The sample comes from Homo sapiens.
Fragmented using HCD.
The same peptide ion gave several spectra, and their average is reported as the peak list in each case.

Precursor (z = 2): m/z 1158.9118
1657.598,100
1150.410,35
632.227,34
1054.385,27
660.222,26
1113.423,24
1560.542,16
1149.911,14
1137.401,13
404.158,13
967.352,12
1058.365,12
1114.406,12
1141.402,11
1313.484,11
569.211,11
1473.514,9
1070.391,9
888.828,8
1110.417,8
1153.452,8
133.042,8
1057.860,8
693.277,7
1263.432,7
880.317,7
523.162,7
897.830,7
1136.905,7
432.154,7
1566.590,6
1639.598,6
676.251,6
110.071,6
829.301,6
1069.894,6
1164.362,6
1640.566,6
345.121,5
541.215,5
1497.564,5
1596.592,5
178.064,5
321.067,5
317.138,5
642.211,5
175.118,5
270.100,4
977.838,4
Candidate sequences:
#1 TTC(cam)C(cam)HPSC(cam)C(cam)VSSC(cam)C(cam)RPQC(cam) (99%)
Modified residues: carbamidomethylation on C3, carbamidomethylation on C4, carbamidomethylation on C8, carbamidomethylation on C9, carbamidomethylation on C13, carbamidomethylation on C14 and carbamidomethylation on C18
Molecular formula: C84H137N31O32S7
Monoisotopic mass: 2315.8091 Da
Matched intensity: 76%
Bond coverage: 13 of 17
What each peak is: {"y(3)": 404.158, "y(6)": 880.317, "y(7)": 967.352, "y(8)": 1054.385, "y(9)": 1153.452, "y(10)": 1313.484, "y(11)": 1473.514, "y(12)": 1560.542, "y(13)": 1657.598, "y(13)++": 829.301, "y(14)++": 897.830, "y(15)++": 977.838, "y(16)++": 1057.860, "b(4)": 523.162, "b(5)": 660.222, "b(9)": 1164.362, "b(10)": 1263.432, "b(10)++": 632.227, "b(17)++": 1069.894, "y(13)-H2O": 1639.598, "y(13)-NH3": 1640.566, "y(14)-H2O++": 888.828, "b(3)-H2O": 345.121, "b(5)-H2O": 642.211, "precursor-H2O++": 1149.911, "internal C(cam)R": 317.138, "internal C(cam)C(cam)": 321.067, "H immonium": 110.071, "C(cam) immonium": 133.042, "y(16)++ 13C": 1058.365, "b(17)++ 13C": 1070.391, "precursor-H2O++ 13C": 1150.410}